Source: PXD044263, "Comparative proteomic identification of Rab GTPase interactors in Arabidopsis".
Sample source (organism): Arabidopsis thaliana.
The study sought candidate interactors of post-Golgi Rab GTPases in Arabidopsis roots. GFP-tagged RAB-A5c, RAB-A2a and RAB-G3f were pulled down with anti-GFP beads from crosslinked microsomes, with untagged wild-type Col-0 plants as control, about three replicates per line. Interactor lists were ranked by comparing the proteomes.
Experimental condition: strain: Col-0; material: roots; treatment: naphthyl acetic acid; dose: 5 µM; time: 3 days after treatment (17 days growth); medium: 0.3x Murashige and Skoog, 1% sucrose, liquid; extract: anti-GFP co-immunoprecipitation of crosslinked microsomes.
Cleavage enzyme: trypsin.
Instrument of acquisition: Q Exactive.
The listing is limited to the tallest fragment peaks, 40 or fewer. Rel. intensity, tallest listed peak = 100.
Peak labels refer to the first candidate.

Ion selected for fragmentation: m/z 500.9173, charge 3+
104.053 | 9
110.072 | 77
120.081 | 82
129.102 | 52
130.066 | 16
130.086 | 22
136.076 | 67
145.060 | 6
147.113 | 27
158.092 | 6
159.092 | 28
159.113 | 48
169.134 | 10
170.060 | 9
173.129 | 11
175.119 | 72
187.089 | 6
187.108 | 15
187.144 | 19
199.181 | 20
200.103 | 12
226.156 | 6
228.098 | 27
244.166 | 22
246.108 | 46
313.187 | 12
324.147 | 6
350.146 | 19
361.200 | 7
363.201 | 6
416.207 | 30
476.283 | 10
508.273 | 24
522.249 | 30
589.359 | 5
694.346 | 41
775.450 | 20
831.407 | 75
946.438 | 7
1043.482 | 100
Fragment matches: {"y_1": 175.119, "y_2": 361.200, "y_3": 508.273, "y_4": 694.346, "y_5": 831.407, "y_5++": 416.207, "y_6": 946.438, "y_7": 1043.482, "y_7++": 522.249, "b_2": 187.108, "y_1-NH3": 158.092, "a_2": 159.113, "internal SG": 145.060, "internal SGT-H2O": 228.098, "internal SGT": 246.108, "internal HW": 324.147, "internal PDH": 350.146, "immonium H": 110.072, "immonium F": 120.081, "immonium W": 159.092}
Putative peptide: VSGTIPDHWFWR
Est. probability: 0.99
Other candidates: none found
Elemental formula: C72H97N19O17 | Theoretical neutral mass: 1499.7310 Da | Mass error: -0.6 ppm | Matched intensity: 67% | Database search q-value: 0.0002 | Order not fixed by the main ion series: V1-S2, G3-I5